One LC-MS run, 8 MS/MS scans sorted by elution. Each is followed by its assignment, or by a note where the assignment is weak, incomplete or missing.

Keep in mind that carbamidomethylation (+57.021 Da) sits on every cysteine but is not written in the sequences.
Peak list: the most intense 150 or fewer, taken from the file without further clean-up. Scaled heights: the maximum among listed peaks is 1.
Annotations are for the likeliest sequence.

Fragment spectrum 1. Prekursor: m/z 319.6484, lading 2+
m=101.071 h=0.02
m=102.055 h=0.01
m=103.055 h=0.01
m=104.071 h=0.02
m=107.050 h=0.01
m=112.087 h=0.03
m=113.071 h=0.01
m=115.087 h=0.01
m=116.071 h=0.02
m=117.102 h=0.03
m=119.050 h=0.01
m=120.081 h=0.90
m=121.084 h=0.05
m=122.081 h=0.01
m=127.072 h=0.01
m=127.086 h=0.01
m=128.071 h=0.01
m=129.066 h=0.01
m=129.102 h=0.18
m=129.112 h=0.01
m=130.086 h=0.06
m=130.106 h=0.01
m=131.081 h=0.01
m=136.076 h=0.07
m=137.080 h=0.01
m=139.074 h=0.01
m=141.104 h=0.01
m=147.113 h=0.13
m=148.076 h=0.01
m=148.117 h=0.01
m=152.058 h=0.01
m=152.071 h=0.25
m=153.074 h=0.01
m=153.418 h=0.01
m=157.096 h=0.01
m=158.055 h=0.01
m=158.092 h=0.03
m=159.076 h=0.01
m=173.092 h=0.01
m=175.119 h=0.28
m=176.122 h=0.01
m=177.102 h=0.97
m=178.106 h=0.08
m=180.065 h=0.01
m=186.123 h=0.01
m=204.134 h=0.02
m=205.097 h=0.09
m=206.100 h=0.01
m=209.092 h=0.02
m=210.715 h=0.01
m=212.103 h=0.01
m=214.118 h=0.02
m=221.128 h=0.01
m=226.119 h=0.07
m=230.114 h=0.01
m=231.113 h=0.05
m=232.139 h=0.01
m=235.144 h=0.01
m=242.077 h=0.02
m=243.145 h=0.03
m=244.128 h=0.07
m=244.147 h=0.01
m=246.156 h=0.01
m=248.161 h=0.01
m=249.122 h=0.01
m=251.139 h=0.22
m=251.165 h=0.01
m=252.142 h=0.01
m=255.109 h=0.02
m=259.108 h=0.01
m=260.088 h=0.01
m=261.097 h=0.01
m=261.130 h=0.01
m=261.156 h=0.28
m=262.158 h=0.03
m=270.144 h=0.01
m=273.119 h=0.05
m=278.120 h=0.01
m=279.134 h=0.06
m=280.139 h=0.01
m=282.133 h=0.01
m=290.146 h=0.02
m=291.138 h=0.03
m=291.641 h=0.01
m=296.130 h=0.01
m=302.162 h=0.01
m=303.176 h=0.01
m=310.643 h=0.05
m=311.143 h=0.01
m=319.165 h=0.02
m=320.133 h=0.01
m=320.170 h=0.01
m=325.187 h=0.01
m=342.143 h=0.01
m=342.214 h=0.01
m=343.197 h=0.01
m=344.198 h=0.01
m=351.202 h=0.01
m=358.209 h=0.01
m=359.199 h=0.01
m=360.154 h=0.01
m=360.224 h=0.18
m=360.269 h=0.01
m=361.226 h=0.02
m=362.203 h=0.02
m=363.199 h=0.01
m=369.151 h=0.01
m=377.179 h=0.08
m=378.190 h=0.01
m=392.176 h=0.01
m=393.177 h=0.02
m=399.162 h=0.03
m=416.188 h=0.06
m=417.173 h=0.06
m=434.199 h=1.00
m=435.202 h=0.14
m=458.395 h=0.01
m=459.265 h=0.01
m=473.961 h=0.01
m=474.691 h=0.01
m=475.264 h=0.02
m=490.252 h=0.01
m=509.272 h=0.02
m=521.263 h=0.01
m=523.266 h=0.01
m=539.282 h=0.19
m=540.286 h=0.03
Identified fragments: nothing assigned
First choice: unassigned
Precursor neutral mass: 637.282 Da

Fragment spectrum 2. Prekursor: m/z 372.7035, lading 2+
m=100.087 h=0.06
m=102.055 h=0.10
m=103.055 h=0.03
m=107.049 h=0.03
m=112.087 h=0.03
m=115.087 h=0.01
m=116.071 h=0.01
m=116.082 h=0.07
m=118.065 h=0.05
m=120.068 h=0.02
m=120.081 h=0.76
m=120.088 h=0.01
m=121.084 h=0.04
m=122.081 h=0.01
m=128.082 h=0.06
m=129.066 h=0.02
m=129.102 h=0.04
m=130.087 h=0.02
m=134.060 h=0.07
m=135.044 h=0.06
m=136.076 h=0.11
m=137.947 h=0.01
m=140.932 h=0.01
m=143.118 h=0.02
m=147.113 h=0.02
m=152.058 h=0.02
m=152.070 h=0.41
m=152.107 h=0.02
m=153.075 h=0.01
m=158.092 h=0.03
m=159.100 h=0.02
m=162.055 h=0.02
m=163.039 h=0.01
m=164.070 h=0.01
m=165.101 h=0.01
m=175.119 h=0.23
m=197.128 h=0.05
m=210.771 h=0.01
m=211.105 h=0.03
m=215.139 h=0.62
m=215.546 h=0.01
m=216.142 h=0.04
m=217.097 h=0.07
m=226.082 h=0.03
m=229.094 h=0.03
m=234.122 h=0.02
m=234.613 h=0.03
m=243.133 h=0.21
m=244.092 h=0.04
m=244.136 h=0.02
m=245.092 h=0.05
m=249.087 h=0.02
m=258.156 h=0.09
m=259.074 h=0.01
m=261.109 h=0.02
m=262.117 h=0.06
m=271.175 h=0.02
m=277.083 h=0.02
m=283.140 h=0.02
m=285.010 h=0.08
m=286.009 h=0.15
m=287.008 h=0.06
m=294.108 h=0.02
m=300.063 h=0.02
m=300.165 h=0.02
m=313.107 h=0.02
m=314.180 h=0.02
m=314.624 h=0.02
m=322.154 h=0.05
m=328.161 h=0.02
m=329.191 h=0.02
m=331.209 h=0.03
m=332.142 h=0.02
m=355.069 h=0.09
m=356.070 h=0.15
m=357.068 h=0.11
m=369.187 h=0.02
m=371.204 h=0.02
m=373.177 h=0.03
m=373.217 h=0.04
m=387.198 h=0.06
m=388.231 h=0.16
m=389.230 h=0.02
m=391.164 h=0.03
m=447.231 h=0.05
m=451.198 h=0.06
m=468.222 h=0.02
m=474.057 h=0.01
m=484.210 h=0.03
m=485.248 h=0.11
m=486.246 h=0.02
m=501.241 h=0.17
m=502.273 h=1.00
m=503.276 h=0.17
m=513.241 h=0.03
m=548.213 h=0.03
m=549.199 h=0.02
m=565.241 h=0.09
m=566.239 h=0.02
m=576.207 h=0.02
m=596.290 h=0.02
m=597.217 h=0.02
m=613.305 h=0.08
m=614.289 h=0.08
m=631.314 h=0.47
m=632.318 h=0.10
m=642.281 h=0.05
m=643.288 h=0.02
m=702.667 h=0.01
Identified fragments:
y1 +R: 175.119
y3 +GV: 331.209
y4 +G: 388.231
y5 +N: 502.273
y6 +E: 631.314
b2 +LE: 243.133
y1-NH3: 158.092
y3-NH3: 314.180
y5-NH3: 485.248
y6-H2O: 613.305
y6-NH3: 614.289
a2: 215.139
EN-H2O internal: 226.082
NGG internal: 229.094
EN internal: 244.092
NGGV internal: 328.161
immonium E: 102.055
immonium R-NH3: 112.087
a2 M+1: 216.142
b2 M+1: 244.136
y5 M+1: 503.276
y6 M+1: 632.318
First choice: LENGGVR (confidence 90%)
Modified residues: none | Formula: C30H53N11O11 | Precursor mass error: -0.2 ppm | Protein match: Fumarylacetoacetase (Mp_3g04940, A0AAF6AXJ0) | Precursor neutral mass: 743.392 Da

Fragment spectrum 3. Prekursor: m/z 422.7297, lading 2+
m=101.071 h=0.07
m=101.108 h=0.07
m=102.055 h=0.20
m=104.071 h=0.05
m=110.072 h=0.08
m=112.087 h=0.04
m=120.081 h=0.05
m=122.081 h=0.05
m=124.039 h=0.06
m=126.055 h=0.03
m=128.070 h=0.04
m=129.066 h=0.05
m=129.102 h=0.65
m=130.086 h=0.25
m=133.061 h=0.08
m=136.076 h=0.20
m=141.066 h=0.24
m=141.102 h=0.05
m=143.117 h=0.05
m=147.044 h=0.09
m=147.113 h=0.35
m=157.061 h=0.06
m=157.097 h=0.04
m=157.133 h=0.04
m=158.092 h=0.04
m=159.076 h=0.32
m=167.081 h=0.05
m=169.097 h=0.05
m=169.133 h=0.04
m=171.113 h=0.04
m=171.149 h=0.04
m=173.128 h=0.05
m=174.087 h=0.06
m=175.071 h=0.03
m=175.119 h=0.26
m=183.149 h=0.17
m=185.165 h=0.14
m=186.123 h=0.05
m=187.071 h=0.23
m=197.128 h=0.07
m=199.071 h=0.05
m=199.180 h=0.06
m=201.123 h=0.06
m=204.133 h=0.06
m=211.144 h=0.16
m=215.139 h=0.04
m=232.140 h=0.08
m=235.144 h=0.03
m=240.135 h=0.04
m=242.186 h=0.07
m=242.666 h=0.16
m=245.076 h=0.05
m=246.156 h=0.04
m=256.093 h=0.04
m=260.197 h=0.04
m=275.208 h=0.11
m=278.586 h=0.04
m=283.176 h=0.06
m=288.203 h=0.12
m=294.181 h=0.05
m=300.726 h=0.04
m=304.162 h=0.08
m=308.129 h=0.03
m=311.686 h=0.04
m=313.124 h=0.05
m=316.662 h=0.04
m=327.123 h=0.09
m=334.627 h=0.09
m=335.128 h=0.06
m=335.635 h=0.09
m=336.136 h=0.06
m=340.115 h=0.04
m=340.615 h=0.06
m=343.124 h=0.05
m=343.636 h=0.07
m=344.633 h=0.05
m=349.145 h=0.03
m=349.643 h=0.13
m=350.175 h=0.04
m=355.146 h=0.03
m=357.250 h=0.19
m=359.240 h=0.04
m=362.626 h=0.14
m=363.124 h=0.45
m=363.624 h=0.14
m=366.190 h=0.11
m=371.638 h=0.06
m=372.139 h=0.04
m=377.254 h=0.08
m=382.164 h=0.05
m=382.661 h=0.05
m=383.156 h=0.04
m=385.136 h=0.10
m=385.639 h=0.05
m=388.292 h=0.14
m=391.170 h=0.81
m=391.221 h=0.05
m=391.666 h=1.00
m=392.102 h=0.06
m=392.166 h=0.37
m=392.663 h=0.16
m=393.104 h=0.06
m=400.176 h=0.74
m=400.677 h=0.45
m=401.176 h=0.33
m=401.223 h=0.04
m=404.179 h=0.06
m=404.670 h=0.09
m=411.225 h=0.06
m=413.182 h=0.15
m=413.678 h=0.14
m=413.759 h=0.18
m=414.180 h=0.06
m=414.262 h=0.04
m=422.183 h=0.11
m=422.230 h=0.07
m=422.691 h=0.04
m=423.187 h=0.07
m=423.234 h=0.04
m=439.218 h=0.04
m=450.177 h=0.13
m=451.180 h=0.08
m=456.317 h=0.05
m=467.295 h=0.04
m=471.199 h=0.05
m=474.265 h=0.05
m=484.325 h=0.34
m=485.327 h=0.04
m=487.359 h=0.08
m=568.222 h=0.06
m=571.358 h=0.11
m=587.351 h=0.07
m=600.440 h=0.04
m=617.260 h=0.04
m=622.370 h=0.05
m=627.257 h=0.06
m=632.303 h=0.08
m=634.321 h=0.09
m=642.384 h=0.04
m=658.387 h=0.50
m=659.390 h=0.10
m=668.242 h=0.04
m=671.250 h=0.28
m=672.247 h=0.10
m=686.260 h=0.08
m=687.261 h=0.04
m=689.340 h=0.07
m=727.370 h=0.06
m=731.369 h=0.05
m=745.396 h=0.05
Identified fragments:
y1 +R: 175.119
y2 +L: 288.203
y4 +PV: 484.325
y4++: 242.666
y5 +S: 571.358
y6 +S: 658.387
b2 +GE: 187.071
y1-NH3: 158.092
y4-NH3: 467.295
b3-H2O: 256.093
b4-H2O: 343.124
a2: 159.076
immonium E: 102.055
immonium R-NH3: 112.087
y4 M+1: 485.327
y6 M+1: 659.390
First choice: GESSPVLR (confidence 70%)
Precursor neutral mass: 843.445 Da

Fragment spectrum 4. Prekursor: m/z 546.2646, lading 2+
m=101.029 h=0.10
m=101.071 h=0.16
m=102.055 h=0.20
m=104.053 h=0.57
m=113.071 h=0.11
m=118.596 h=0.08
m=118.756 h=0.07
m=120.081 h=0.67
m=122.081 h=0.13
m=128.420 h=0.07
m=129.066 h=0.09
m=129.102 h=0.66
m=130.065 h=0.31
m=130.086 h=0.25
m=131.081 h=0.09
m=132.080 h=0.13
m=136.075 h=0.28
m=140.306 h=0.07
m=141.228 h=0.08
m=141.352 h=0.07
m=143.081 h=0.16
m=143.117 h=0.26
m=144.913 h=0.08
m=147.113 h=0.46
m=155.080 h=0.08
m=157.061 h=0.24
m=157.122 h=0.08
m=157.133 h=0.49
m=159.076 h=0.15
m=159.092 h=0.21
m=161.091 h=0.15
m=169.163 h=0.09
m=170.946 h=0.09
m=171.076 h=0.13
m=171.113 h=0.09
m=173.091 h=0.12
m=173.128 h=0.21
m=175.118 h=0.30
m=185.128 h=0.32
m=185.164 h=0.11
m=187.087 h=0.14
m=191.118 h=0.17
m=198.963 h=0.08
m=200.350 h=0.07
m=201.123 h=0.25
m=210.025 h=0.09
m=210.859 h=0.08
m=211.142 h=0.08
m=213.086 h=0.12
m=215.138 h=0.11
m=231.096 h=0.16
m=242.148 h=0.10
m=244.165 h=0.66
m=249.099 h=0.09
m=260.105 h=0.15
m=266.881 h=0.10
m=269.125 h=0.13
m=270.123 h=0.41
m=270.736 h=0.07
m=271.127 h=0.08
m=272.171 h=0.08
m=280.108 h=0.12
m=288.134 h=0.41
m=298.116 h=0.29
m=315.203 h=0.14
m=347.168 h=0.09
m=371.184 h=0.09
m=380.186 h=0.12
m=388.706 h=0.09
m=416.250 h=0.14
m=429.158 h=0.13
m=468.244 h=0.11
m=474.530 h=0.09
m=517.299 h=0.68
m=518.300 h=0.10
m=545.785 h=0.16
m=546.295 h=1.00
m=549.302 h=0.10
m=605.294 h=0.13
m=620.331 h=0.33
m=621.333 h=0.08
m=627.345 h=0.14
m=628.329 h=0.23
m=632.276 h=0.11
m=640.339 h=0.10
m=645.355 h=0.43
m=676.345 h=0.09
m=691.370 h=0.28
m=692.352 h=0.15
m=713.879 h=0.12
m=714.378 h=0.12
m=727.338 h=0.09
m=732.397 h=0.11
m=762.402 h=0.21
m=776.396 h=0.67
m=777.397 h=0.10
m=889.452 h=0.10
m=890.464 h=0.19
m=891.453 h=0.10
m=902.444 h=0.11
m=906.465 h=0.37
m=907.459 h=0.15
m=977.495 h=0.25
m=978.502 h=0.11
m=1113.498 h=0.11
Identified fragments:
y1 +K: 147.113
y2 +P: 244.165
y3 +A: 315.203
y4 +T: 416.250
y5 +T: 517.299
y6 +Q: 645.355
y7 +M: 776.396
y7++: 388.706
y1-H2O: 129.102
y1-NH3: 130.086
y6-H2O: 627.345
y6-NH3: 628.329
y7-NH3++: 380.186
b2-H2O: 298.116
b3-H2O: 429.158
a1: 102.055
a2: 288.134
immonium Q: 101.071
immonium M: 104.053
immonium W: 159.092
y5 M+1: 518.300
y7 M+1: 777.397
First choice: EWMQTTAPK (confidence 99%)
Modified residues: none | Formula: C48H74N12O15S | Precursor mass error: +2.7 ppm | Protein match: aldehyde dehydrogenase (NAD(+)) (AXG93_2782s1170, A0A176WSL2) | Precursor neutral mass: 1090.515 Da

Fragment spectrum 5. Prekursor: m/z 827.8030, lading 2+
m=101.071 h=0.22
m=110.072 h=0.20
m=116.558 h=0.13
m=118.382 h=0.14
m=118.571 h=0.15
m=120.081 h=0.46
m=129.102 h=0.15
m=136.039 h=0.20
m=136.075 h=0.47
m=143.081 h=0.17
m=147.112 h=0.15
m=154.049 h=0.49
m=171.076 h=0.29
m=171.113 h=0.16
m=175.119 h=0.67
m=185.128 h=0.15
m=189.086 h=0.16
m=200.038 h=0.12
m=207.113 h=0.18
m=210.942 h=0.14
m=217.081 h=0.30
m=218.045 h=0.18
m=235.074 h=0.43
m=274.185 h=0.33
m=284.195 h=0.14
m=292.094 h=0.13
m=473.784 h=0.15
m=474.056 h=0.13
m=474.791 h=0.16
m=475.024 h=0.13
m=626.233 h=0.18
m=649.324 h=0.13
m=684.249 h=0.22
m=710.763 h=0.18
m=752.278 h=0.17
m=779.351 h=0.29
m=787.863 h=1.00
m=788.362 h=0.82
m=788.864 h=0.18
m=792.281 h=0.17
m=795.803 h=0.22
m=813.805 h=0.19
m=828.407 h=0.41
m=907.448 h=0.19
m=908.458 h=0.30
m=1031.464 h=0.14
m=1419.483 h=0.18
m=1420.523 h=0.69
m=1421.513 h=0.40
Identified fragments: nothing assigned
First choice: no confident match
Precursor neutral mass: 1653.591 Da

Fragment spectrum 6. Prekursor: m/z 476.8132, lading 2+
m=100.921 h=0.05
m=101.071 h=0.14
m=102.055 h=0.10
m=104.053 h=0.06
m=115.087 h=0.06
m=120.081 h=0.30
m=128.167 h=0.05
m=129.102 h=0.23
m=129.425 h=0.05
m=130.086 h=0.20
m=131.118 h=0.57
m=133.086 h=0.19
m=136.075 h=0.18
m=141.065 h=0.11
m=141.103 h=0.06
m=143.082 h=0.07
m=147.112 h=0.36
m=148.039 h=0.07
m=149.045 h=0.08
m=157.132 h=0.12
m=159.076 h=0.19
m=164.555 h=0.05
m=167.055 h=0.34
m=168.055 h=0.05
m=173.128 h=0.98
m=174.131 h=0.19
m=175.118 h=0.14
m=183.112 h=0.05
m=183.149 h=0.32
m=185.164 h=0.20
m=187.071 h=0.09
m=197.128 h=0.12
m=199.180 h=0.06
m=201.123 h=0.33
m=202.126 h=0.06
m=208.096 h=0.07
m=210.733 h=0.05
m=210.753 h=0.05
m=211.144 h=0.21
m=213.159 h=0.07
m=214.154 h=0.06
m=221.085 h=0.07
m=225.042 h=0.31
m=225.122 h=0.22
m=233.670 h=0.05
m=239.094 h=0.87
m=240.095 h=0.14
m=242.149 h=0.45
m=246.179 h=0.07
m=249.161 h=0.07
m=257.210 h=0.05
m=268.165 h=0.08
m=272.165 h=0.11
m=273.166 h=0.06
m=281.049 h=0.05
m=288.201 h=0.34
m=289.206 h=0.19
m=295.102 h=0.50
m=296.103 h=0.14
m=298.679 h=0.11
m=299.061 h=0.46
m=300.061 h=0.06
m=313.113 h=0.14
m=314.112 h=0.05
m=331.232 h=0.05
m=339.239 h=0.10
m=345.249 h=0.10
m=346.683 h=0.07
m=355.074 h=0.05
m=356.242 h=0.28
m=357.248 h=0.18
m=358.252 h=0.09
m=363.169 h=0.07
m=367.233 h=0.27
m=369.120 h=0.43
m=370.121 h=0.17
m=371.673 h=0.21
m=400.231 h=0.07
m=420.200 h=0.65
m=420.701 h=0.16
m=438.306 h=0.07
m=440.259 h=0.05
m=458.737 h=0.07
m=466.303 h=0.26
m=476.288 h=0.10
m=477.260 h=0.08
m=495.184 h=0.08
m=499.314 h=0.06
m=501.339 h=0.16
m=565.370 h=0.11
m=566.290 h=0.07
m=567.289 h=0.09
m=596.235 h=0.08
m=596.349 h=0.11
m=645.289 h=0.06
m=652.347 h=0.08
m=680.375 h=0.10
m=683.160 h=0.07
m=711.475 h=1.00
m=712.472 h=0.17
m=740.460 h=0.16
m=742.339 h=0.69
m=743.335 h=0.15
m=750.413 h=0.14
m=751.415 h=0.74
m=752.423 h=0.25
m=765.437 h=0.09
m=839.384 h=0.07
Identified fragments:
y1 +K: 147.112
y2 +V: 246.179
y3 +V: 345.249
y5 +GV: 501.339
y7 +PL: 711.475
y7++: 356.242
b2 +LQ: 242.149
y1-H2O: 129.102
y1-NH3: 130.086
b2-NH3: 225.122
a2: 214.154
immonium Q: 101.071
y7 M+1: 712.472
First choice: LQPLGVVVK (confidence 70%)
Precursor neutral mass: 951.612 Da

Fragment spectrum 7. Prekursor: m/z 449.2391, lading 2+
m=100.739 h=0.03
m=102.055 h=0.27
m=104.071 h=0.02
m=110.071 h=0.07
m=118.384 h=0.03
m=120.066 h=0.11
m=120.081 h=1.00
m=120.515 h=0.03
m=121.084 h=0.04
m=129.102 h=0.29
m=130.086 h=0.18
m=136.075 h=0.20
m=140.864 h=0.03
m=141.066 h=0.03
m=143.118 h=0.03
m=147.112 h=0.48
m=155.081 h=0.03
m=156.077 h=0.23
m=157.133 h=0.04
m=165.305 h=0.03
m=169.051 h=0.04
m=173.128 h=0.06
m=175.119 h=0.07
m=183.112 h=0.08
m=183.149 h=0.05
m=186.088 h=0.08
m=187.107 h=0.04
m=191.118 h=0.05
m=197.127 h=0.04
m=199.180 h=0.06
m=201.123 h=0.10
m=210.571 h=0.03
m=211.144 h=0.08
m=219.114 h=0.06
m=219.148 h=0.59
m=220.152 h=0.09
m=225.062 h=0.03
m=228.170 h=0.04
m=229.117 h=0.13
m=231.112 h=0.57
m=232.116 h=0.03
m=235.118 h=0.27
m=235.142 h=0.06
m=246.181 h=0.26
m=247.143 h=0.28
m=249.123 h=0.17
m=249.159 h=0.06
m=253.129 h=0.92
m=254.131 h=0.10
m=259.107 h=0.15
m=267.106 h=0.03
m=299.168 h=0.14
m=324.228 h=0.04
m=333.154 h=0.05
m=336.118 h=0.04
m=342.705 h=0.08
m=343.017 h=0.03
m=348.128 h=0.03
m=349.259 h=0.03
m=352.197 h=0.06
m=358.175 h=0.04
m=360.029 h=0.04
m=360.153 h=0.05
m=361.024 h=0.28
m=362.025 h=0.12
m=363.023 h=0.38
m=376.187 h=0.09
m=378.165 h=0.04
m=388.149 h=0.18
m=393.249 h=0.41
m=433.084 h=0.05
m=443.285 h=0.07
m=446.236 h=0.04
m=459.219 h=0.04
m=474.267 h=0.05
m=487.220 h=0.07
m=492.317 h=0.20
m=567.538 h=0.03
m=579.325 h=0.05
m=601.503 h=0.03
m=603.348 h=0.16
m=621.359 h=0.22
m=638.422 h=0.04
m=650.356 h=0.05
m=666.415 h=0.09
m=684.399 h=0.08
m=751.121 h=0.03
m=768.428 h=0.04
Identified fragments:
y1 +K: 147.112
y2 +V: 246.181
y3 +F: 393.249
y4 +V: 492.317
y5 +E: 621.359
y6 +F: 768.428
y1-H2O: 129.102
y1-NH3: 130.086
y2-H2O: 228.170
y5-H2O: 603.348
b2-H2O: 259.107
b3-H2O: 388.149
b4-H2O: 487.220
a1: 102.055
a2: 249.123
a3: 378.165
FEV-H2O internal: 358.175
FEV internal: 376.187
immonium F: 120.081
immonium F M+1: 121.084
First choice: EFEVFVK (confidence 99%)
Modified residues: none | Formula: C44H64N8O12 | Precursor mass error: -0.8 ppm | Precursor neutral mass: 896.464 Da

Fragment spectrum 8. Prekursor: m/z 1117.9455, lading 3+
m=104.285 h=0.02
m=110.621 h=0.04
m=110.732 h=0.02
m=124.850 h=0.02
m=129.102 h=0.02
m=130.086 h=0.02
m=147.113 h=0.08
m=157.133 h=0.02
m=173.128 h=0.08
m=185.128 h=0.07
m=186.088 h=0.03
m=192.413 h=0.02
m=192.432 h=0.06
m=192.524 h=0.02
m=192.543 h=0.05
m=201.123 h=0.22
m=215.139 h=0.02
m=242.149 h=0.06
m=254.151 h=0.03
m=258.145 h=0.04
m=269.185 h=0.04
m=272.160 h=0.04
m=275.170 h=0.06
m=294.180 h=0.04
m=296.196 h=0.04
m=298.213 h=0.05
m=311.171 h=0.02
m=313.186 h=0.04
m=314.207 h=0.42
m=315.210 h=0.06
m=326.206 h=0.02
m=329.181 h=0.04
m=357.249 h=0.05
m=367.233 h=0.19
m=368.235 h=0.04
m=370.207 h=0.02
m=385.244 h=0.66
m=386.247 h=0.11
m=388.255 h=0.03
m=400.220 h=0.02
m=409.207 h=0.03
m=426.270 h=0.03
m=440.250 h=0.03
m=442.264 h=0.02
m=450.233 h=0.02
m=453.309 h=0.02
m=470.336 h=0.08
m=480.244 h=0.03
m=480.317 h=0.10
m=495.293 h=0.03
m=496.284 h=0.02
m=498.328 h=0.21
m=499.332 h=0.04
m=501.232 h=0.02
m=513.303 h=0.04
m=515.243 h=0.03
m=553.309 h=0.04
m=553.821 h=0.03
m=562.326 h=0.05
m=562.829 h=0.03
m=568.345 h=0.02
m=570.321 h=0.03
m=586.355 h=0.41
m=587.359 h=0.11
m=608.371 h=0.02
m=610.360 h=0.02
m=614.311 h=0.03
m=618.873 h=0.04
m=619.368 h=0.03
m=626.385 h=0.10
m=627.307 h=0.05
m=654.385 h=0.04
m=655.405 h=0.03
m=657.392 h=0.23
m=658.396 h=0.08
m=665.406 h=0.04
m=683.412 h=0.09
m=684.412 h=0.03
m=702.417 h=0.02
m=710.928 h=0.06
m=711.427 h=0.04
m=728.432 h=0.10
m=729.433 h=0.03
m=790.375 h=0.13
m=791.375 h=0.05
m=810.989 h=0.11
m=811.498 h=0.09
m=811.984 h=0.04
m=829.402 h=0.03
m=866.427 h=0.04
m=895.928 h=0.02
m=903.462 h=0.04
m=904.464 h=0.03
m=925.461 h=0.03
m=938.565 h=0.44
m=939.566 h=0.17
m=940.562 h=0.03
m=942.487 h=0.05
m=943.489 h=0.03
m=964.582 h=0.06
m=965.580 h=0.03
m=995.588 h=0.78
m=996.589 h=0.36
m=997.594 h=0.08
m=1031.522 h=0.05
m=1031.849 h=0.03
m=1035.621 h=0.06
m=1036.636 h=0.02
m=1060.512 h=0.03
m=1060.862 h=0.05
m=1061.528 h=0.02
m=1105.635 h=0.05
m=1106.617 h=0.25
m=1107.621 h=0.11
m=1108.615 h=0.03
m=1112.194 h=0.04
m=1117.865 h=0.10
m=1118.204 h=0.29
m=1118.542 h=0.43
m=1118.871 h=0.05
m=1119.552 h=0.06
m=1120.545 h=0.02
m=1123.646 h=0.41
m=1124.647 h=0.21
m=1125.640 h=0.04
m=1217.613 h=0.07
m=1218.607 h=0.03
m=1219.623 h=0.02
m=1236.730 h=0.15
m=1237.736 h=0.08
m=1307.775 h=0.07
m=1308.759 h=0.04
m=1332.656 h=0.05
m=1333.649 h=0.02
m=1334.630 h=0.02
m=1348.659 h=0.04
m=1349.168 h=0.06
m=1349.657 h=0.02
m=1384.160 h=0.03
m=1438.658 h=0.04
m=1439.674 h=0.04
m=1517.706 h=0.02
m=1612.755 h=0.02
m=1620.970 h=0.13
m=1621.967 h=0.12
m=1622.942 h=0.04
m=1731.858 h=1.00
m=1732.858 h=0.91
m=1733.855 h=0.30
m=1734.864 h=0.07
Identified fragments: nothing assigned
First choice: none found
Precursor neutral mass: 3350.815 Da

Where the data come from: Taxonomy: Marchantia polymorpha. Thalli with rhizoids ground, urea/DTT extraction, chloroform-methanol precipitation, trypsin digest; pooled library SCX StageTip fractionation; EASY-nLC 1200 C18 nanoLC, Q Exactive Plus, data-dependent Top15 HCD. Recorded for this sample: run type: fraction series; material: thallus with rhizoids; pooled conditions: Tak-1, Tak-2, Mpfer-1, Mpmri-1; extract: strong cation exchange fractionation; fraction: SCX fraction 6. Digestion of the proteins employed trypsin. MS/MS on Q Exactive Plus, fragmentation by HCD.